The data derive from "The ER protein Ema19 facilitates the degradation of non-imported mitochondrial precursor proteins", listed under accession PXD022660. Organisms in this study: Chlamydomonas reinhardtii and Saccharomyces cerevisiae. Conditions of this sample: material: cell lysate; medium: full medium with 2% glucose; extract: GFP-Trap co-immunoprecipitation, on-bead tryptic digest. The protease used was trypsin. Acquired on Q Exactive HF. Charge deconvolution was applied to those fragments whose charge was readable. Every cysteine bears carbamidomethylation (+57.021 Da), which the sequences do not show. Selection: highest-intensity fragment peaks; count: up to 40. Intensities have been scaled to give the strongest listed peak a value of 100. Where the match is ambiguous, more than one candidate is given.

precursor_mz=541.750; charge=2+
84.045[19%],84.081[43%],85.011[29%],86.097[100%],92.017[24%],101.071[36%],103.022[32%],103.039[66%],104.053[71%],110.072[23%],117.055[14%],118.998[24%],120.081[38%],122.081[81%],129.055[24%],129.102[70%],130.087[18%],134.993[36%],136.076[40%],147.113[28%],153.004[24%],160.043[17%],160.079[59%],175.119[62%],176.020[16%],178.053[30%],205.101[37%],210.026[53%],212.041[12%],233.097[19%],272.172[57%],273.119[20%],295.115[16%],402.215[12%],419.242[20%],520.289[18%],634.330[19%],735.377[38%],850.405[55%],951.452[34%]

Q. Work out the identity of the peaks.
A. 175.119 = y1, 419.242 = y3, 520.289 = y4, 634.330 = y5, 735.377 = y6, 850.405 = y7, 951.452 = y8, 233.097 = b2, 402.215 = y3-NH3, 205.101 = a2, 104.053 = immonium M, 120.081 = immonium F

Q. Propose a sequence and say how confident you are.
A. MTDTNTPFR, very high

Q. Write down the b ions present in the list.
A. b2.

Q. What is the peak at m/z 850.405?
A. Ion y7 is the peak at m/z 850.405: the last 7 residues (DTNTPFR), charge 1+.

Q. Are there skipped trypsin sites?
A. There are none.